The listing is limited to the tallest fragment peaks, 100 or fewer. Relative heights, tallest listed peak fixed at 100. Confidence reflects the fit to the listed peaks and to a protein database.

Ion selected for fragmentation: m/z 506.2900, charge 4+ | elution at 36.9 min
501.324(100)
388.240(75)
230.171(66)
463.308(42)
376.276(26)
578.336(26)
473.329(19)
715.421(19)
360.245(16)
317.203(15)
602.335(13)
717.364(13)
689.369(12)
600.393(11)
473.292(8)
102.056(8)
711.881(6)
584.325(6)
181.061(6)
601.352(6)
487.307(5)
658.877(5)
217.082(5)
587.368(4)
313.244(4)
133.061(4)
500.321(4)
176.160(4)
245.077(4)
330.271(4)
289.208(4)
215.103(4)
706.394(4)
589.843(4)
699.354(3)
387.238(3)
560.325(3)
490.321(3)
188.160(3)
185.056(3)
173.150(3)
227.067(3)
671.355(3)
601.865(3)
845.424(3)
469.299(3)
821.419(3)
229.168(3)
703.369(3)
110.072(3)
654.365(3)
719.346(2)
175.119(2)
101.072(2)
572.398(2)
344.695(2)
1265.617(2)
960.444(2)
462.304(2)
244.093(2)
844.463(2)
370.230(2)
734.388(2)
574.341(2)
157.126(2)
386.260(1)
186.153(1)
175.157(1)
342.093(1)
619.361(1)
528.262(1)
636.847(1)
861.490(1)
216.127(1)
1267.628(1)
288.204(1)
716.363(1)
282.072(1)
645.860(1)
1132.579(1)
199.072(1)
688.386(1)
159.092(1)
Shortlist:
1. [TMT6plex]-SALVDEK[TMT6plex]DQDSK[TMT6plex], firm, 99%
Modifications: a TMT 6/10/11-plex tag on the N-terminus, a TMT 6/10/11-plex tag on K7 and a TMT 6/10/11-plex tag on K12; Molecular formula: C78[13C]12H151N18[15N]3O30; Monoisotopic mass: 2021.1249 Da; Precursor mass error: +2.9 ppm; Explained intensity: 85%; Bond coverage: 11 of 11; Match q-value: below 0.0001; Source protein: Glutaredoxin-related protein 5, mitochondrial (Glrx5, Q80Y14); Residues: 141-152
Identified fragments: 101.072 [imm(Q)] | 102.056 [imm(E)] | 215.103 [int VD] | 217.082 [int DE-CO] | 227.067 [int DE-H2O] | 230.171 [cleaved tag] | 244.093 [int DQ] | 245.077 [int DE] | 289.208 [a1] | 317.203 [b1] | 344.695 [y4-H2O++] | 360.245 [a2] | 370.230 [b2-H2O] | 376.276 [y1] | 388.240 [b2] | 463.308 [y2] | 469.299 [int EK[TMT6plex]-H2O] | 473.292 [int K[TMT6plex]D] | 473.329 [a3] | 487.307 [int EK[TMT6plex]] | 501.324 [b3] | 560.325 [y3-H2O] | 572.398 [a4] | 578.336 [y3] | 584.325 [int DEK[TMT6plex]-H2O] | 589.843 [y6++] | 600.393 [b4] | 601.352 [int K[TMT6plex]DQ] | 602.335 [int DEK[TMT6plex]] | 654.365 [y7++] | 658.877 [b8++] | 688.386 [y4-H2O] | 689.369 [y4-NH3] | 703.369 [y8-NH3++] | 706.394 [y4] | 711.881 [y8++] | 715.421 [b5] | 717.364 [int DEK[TMT6plex]D] | 821.419 [y5] | 844.463 [b6]

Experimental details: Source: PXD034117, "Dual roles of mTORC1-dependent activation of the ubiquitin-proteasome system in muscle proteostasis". The sample was prepared from Mus musculus. The sample: material: skeletal muscle. Digestion of the proteins employed trypsin. These spectra were measured on Q Exactive HF.